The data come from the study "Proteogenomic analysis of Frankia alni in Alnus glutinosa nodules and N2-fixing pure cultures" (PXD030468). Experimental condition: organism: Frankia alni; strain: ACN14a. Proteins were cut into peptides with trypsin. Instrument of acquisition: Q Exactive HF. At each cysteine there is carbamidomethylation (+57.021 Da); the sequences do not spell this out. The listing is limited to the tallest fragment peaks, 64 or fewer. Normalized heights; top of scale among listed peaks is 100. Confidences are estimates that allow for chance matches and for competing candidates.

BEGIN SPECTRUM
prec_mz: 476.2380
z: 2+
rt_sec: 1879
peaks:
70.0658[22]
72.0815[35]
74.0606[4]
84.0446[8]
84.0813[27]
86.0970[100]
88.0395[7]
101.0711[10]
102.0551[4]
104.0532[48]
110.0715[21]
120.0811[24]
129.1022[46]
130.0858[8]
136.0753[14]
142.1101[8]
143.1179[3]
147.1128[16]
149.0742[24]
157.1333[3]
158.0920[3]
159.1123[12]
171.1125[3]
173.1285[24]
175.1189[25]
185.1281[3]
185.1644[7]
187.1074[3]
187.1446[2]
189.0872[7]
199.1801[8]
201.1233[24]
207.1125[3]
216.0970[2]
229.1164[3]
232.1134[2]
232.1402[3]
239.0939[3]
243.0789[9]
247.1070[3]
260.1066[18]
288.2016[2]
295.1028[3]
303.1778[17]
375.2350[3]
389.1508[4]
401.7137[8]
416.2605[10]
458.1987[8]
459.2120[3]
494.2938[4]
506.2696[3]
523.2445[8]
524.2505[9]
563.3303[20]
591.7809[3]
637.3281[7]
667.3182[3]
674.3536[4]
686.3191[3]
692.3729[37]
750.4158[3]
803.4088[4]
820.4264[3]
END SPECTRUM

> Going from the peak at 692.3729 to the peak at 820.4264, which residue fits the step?
The peaks are 128.0535 apart, matching glutamine (Q) with residue mass 128.0586.

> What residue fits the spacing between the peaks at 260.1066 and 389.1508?
gap=129.0442; residue=glutamate (E); residue mass=129.0426

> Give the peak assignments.
175.12: y1, 232.14: y2, 303.18: y3, 416.26: y4, 563.33: y5, 692.37: y6, 820.43: y7, 260.11: b2, 389.15: b3, 158.09: y1-17, 803.41: y7-17, 401.71: y7-18^2, 243.08: b2-17, 232.11: a2, 157.13: int IA-28, 185.13: int IA, 84.04: immonium E-18, 86.10: immonium L/I, 101.07: immonium Q, 102.06: immonium E, 104.05: immonium M, 120.08: immonium F

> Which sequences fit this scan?
MQEFIAGR (prob. 0.99)

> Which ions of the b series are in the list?
b2 and b3.